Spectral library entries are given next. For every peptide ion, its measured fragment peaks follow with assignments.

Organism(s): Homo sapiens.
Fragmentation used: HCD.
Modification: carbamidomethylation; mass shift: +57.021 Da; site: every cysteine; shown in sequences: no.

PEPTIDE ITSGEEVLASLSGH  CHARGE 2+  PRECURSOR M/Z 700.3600
110.072 154 imm H
120.081 75
142.123 319
152.107 79
156.077 297 y1
169.134 49
171.077 44
187.072 48 internal-GE
187.145 500 a2
197.129 179 b2-H2O
213.099 176 y2
215.140 439 b2
256.094 82 internal-SGE-H2O
259.094 61 internal-EE
262.152 123
274.104 77 internal-SGE
284.162 125 b3-H2O
300.131 360 y3
315.041 153
316.113 68 internal-GEE
357.142 58
375.153 129 internal-TSGE
385.136 92
403.147 122 internal-SGEE
413.215 205 y4
470.229 69 b5-H2O
482.240 55 y5-H2O
484.204 107
488.236 70 b5
496.987 68
500.248 671 y5
502.213 102
504.195 76
553.277 75 y6-H2O
567.241 51
571.285 867 y6
581.259 48
585.250 84
597.290 61
599.271 52 b6-H2O
603.264 92
615.299 61
617.282 72 b6
666.359 58 y7-H2O
668.331 53
680.327 69
684.370 999 y7
686.340 55
698.339 102 b7-H2O
703.336 79
716.349 169 b7
783.438 519 y8
787.388 53
791.405 55
811.423 51 b8-H2O
829.435 48 b8
841.441 60
894.473 72 y9-H2O
912.481 485 y9
1041.530 122 y10
1098.547 221 y11
1167.573 75 y12-H2O
1185.578 663 y12
1286.628 119 y13
How sure: 0.99

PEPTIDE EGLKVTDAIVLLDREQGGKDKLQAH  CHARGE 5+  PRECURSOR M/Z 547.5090
110.072 117 imm H
120.082 35
129.103 130
136.077 31
156.078 341 y1
185.166 219 internal-IV-CO
199.182 44
213.161 99 internal-IV
227.116 92 y2
387.191 27 internal-VTDA
410.243 28 b4-H2O
446.274 34
456.248 62 y12+++
468.259 49 y4
494.590 134 y13+++
509.310 68 b5-H2O
515.285 61
526.281 41
526.612 46
532.286 650 y14+++
541.294 30 y10++
556.794 28
563.976 57
564.306 96
569.980 999 y15+++
596.361 62 y5
596.999 42
597.330 54
603.003 785 y16+++
606.330 33
610.361 51 b6-H2O
620.842 27
628.371 68 b6
640.699 65 y17+++
662.823 47
664.359 28
683.868 34 y12++
698.343 46
707.376 30
711.381 84 y6
720.389 92
725.388 139 b7-H2O
727.406 28
741.382 106 y13++
741.866 122
743.398 51 b7
768.428 60
771.380 27
776.932 128
778.416 76
785.938 36
788.919 28 y14-H2O++
789.414 48 y14-NH3++
796.425 249 b8-H2O
797.925 249 y14++
814.437 317 b8
826.468 100
854.467 127 y15++
884.467 32
891.503 33
904.005 28 y16++
909.511 120 b9-H2O
927.522 158 b9
1026.589 30 b10
How sure: 0.99

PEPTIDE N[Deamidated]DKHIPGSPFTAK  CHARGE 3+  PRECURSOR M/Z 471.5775
110.071 122 imm H
118.086 742
120.080 70 imm F
127.086 55 internal-PG-CO
129.102 358 y1-H2O
130.086 159 y1-NH3
145.097 75
147.113 262 y1
155.081 125 internal-PG
175.119 159
185.056 50
185.164 110
199.181 60
203.066 50 a2
213.160 131
217.133 98 internal-PF-CO
218.150 151 y2
223.155 86 internal-HI-CO
227.175 48
231.124 493
231.170 330
242.113 145 internal-PGS
245.128 118 internal-PF
248.611 71 b4++
251.150 78 internal-HI
259.165 125
282.163 117 y5++
291.156 65
319.197 202 y3
328.165 129 internal-PFT-H2O
346.175 160 internal-PFT
359.156 67 b3
363.178 61
379.245 52 internal-KHI
393.709 80 y8-H2O++
402.715 249 y8++
417.214 61 internal-PFTA
425.706 50 b8++
452.226 54
458.241 54
466.265 131 y4
478.204 999 b4-H2O
481.239 132
486.234 78 internal-PGSPF
496.214 402 b4
498.266 230
531.289 142
545.309 65 y5-H2O
563.318 409 y5
569.270 59
569.304 264
581.303 79 a5
609.298 236 b5
630.355 56
640.309 47
650.350 117 y6
682.387 514
689.362 50 y7-H2O
707.371 375 y7
729.427 85
786.412 70 y8-H2O
795.471 325
804.424 416 y8
850.405 49 b8
How sure: 0.99